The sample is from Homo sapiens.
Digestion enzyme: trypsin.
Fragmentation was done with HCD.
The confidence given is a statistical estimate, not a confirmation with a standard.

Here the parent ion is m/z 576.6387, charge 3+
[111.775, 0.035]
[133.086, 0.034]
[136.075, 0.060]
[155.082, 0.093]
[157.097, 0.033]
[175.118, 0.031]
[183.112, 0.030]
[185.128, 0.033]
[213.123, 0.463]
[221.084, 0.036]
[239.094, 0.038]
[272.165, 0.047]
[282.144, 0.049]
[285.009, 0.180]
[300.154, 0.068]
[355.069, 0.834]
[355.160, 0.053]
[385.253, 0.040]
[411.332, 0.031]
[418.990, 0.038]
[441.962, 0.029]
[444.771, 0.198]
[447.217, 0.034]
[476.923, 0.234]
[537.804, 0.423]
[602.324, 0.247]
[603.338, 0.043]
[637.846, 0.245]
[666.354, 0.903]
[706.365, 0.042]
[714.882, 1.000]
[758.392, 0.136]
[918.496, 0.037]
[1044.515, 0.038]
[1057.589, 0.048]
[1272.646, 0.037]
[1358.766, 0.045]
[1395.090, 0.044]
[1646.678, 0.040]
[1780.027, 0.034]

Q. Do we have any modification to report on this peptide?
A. Yes: acetylation on the N-terminus.

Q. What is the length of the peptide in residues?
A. Number of residues: 16.

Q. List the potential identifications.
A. [+42.0106]-GLSPGAEGEYALRLPR
Estimated confidence: 99%
Also possible: none close

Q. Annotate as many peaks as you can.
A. 136.075 is imm(Y), 155.082 is int PG, 175.118 is y1, 185.128 is a2, 213.123 is b2, 282.144 is b3-H2O, 300.154 is b3, 355.160 is int PGAE, 385.253 is y3, 444.771 is y7++, 476.923 is y13+++, 537.804 is y9++, 602.324 is y10++, 637.846 is y11++, 666.354 is y12++, 706.365 is y13-NH3++, 714.882 is y13++, 758.392 is y14++